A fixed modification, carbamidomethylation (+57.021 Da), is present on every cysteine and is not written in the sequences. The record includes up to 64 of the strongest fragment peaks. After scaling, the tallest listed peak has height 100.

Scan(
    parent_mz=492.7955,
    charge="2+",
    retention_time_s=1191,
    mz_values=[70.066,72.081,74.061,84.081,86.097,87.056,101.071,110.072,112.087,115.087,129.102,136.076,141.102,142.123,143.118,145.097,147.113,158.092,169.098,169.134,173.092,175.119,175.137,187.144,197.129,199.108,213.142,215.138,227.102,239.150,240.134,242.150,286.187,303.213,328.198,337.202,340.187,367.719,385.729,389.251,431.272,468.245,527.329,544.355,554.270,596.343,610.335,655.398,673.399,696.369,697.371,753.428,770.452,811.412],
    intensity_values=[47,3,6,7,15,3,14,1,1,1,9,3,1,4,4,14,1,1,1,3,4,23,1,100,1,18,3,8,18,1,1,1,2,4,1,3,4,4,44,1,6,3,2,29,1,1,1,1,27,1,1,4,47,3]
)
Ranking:
1. TIPELQKR 99%
Chemical formula: C43H77N13O13; Calculated mass: 983.5764 Da; Precursor error: +0.1 ppm; Intensity explained: 85%; Source protein: Inosine-5'-monophosphate dehydrogenase (guaB, A0A1I7NJT1); Order taken from the database: T1-I2
Fragment assignments: 175.119 y1 | 303.213 y2 | 431.272 y3 | 544.355 y4 | 673.399 y5 | 337.202 y5²⁺ | 770.452 y6 | 385.729 y6²⁺ | 215.138 b2 | 158.092 y1-NH3 | 286.187 y2-NH3 | 527.329 y4-NH3 | 328.198 y5-H2O²⁺ | 753.428 y6-NH3 | 197.129 b2-H2O | 74.061 a1 | 187.144 a2 | 199.108 int. PE-CO | 227.102 int. PE | 242.150 int. LQ | 340.187 int. IPE | 468.245 int. PELQ | 596.343 int. PELQK | 70.066 P immonium | 84.081 K-NH3 immonium | 86.097 L/I immonium | 101.071 Q immonium | 112.087 R-NH3 immonium

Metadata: Sample organism: Hyphomicrobium sp. MC8b. Conditions of this sample: strain: MC8b; material: cells; medium: mineral minimal medium; time: exponential phase; genome: PRJEB40967. The peptides come from proteins digested with trypsin. The peptides were measured on Q Exactive HF.